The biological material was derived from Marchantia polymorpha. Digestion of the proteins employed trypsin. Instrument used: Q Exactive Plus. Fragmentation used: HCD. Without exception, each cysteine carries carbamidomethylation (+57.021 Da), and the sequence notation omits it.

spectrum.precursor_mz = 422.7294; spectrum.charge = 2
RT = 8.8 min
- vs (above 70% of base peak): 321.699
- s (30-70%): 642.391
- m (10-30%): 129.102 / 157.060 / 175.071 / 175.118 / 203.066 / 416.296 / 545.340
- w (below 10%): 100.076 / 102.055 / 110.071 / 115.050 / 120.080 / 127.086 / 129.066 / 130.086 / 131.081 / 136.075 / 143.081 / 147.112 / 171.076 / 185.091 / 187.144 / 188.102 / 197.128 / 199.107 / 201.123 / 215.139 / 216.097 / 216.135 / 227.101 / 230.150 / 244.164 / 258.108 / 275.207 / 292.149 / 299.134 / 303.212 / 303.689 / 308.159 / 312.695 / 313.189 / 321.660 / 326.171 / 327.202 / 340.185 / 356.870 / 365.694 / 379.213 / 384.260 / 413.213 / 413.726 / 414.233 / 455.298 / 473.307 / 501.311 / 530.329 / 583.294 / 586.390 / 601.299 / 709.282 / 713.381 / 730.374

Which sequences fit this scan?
{"SDPELKR": "near certain"}

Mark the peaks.
175.118: y1
303.212: y2
416.296: y3
545.340: y4
642.391: y5
321.699: y5++
379.213: y6++
203.066: b2
312.695: y5-H2O++
313.189: y5-NH3++
175.071: a2
413.726: precursor-H2O++
199.107: PE-CO internal
227.101: PE internal
340.185: PEL internal
102.055: imm(E)